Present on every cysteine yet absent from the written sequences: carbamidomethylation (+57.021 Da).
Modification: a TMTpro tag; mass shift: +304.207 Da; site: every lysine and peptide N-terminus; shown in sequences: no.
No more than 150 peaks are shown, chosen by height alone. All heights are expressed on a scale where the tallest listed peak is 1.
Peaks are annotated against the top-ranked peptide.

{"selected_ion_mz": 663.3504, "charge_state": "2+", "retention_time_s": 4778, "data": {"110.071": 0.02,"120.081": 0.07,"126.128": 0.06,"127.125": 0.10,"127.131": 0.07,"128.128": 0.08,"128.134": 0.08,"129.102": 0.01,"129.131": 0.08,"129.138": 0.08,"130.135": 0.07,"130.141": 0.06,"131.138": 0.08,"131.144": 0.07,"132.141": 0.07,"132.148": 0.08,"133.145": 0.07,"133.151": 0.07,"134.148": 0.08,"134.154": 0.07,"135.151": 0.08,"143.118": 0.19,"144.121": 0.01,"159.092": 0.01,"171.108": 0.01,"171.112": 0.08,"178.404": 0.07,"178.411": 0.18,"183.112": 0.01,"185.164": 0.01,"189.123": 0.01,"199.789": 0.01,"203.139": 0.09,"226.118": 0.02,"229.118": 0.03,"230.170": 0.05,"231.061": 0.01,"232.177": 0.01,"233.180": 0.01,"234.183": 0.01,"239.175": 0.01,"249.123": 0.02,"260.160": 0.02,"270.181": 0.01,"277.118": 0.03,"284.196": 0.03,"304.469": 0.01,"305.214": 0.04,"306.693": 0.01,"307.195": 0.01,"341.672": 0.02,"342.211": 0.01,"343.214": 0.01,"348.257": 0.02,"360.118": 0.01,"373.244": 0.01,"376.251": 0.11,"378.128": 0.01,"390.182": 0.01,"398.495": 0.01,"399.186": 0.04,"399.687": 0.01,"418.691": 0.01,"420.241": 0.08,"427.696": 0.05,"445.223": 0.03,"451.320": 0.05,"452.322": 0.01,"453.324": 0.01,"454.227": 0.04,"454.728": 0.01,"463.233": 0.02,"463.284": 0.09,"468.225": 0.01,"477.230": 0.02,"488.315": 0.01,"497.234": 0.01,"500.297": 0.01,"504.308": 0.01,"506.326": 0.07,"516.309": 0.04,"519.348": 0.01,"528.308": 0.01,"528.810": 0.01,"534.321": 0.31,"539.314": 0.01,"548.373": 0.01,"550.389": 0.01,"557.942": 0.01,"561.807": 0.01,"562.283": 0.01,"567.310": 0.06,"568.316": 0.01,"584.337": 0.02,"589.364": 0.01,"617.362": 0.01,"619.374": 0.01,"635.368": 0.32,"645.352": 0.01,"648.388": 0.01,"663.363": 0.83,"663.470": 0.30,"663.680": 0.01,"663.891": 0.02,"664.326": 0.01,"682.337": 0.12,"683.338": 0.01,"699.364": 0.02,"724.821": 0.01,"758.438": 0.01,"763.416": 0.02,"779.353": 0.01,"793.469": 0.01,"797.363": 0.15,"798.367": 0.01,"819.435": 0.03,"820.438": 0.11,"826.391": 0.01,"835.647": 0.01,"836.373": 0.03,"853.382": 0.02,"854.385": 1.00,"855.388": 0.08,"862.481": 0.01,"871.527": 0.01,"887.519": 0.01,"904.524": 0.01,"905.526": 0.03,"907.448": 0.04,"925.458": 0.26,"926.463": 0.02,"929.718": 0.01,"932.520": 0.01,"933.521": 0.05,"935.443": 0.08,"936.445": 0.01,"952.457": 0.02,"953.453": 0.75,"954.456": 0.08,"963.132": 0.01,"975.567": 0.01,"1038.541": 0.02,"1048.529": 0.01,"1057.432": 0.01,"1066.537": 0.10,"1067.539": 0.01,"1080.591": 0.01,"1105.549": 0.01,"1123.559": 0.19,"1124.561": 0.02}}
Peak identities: 203.139 y2, 260.160 y3, 373.244 y4, 420.241 b1, 567.310 b2, 682.337 b3, 797.363 b4, 854.385 b5, 953.453 b6, 1066.537 b7, 1123.559 b8, 779.353 b4-H2O, 836.373 b5-H2O, 935.443 b6-H2O, 1048.529 b7-H2O, 1105.549 b8-H2O, 539.314 a2, 826.391 a5, 925.458 a6, 1038.541 a7, 143.118 int(LG-CO), 171.112 int(LG), 231.061 int(DD), 270.181 int(GVL), 284.196 int(LGL), 378.128 int(FDD), 120.081 imm. F, 305.214 whole tag, 126.128 tag reporter, 127.125 tag reporter, 127.131 tag reporter, 128.128 tag reporter, 128.134 tag reporter, 129.131 tag reporter, 129.138 tag reporter, 130.135 tag reporter, 130.141 tag reporter, 131.138 tag reporter, 131.144 tag reporter, 132.141 tag reporter, 132.148 tag reporter, 133.145 tag reporter, 133.151 tag reporter, 134.148 tag reporter, 134.154 tag reporter, 135.151 tag reporter, 144.121 int(LG-CO) isotope, 568.316 b2 isotope, 683.338 b3 isotope, 798.367 b4 isotope, 855.388 b5 isotope, 926.463 a6 isotope, 936.445 b6-H2O isotope, 954.456 b6 isotope, 1067.539 b7 isotope, 1124.561 b8 isotope
Proposed peptides: {"DFDDGVLGLA": "secure"}
Modifications: only the fixed ones | Calculated mass: 1324.6835 Da | Precursor mass error: +2.0 ppm | Backbone bonds with an ion: 8 of 9 | Protein match: Disintegrin and metalloproteinase domain-containing protein 10 (ADAM10, O14672) | Peptide ends: one end was not made by the enzyme | Residues the ladder does not order: L9-A10

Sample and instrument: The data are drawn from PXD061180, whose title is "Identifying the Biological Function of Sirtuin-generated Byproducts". Sample source (organism): Homo sapiens. Recorded for this sample: strain: HCT116; material: cell lysate; extract: soluble fraction after 48-58 °C heat gradient; multiplexed treatments: water control, O-acetyl-ADP-ribose, ADP-ribose, nicotinamide, NAD, AMP (1 mM each). The sample was digested using trypsin. These are HCD spectra acquired on Orbitrap Fusion Lumos.